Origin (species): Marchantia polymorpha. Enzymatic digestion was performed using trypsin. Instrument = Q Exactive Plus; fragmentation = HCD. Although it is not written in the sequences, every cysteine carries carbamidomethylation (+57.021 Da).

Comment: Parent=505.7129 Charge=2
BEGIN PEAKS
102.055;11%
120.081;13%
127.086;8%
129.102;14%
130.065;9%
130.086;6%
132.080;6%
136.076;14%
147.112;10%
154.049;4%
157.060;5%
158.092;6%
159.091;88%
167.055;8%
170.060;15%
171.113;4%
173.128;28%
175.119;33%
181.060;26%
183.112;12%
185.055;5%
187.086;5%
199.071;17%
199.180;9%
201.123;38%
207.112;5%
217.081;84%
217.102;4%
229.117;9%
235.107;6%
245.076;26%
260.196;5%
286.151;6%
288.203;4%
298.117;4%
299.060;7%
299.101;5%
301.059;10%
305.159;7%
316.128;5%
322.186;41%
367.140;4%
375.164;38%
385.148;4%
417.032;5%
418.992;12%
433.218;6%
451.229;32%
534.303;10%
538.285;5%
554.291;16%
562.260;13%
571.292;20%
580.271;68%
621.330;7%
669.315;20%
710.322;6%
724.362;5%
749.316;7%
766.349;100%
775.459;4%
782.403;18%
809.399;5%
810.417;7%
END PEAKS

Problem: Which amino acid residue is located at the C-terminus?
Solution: It is arginine (R).

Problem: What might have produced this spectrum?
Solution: DEWEEFR
How sure: almost certain

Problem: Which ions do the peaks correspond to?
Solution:
m/z 102.055: imm(E)
m/z 120.081: imm(F)
m/z 158.092: y1-NH3
m/z 159.091: imm(W)
m/z 175.119: y1
m/z 217.081: a2
m/z 245.076: b2
m/z 298.117: internal EW-H2O
m/z 305.159: y2-NH3
m/z 316.128: internal EW
m/z 322.186: y2
m/z 375.164: y5-NH3^2
m/z 433.218: y3-H2O
m/z 451.229: y3
m/z 562.260: y4-H2O
m/z 580.271: y4
m/z 749.316: y5-NH3
m/z 766.349: y5

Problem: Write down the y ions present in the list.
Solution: y1, y2, y3, y4 and y5.

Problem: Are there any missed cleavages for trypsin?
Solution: Count: 0.